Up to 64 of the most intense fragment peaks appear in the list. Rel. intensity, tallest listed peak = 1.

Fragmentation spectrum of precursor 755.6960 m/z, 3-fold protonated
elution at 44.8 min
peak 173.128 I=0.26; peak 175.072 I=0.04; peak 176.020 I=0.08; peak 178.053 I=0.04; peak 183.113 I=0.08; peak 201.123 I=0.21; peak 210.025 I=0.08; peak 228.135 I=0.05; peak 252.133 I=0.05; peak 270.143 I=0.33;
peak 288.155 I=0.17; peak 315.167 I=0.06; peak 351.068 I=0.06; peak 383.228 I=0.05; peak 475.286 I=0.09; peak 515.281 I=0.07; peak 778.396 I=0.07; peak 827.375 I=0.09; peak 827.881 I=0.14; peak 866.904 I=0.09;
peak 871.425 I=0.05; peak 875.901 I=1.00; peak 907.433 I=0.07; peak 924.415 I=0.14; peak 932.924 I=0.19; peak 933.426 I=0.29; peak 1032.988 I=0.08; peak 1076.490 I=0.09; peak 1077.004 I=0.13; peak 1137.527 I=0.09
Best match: LSSLNPGSDEKTEETSDEKAK
How sure: high
PTMs: none
Calculated monoisotopic mass: 2264.0656 Da
Precursor error: +0.3 ppm
Matched intensity: 88%
Backbone bonds with an ion: 10 of 20
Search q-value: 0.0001
Matched peaks:
475.286 y4
778.396 y7
907.433 y8
1137.527 y10
827.375 y15(2+)
875.901 y16(2+)
932.924 y17(2+)
1032.988 y19(2+)
1076.490 y20(2+)
201.123 b2
288.155 b3
515.281 b5
866.904 y16-18(2+)
924.415 y17-17(2+)
183.113 b2-18
270.143 b3-18
383.228 b4-18
173.128 a2
175.072 SS internal
228.135 LN internal
315.167 SLN internal
827.881 y15(2+) M+1
933.426 y17(2+) M+1

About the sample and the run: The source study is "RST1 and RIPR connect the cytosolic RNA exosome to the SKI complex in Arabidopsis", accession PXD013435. Material from Arabidopsis thaliana was analysed. The peptides result from digestion with trypsin. Instrument of acquisition: Q Exactive.